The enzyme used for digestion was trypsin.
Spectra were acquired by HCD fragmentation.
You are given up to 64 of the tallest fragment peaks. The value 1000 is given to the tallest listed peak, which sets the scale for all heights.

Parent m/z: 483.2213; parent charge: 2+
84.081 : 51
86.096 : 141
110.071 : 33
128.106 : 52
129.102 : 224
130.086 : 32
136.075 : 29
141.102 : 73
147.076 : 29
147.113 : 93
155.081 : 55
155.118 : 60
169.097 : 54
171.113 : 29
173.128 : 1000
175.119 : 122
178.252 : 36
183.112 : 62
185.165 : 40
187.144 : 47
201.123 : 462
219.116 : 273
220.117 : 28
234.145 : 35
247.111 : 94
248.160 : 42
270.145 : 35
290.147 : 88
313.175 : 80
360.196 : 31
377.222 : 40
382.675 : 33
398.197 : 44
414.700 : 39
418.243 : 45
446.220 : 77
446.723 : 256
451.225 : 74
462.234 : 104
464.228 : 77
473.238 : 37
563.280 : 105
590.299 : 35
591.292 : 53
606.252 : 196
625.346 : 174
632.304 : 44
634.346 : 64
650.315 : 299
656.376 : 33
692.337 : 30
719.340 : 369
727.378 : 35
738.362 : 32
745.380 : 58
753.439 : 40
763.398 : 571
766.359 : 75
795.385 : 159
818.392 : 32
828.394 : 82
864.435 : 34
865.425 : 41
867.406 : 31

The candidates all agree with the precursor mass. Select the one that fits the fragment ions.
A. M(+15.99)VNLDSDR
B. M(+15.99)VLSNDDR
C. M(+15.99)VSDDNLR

B, sequence M(+15.99)VLSNDDR. b and y ions with a match: 5 for A, 7 for B and 5 for C.

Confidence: 99%
Marked peaks: 175.119 = y1, 290.147 = y2, 606.252 = y5, 719.340 = y6, 818.392 = y7, 247.111 = b2, 360.196 = b3, 183.112 = b2-CH4SO, 219.116 = a2, 451.225 = precursor-CH4SO++, 86.096 = imm(L/I)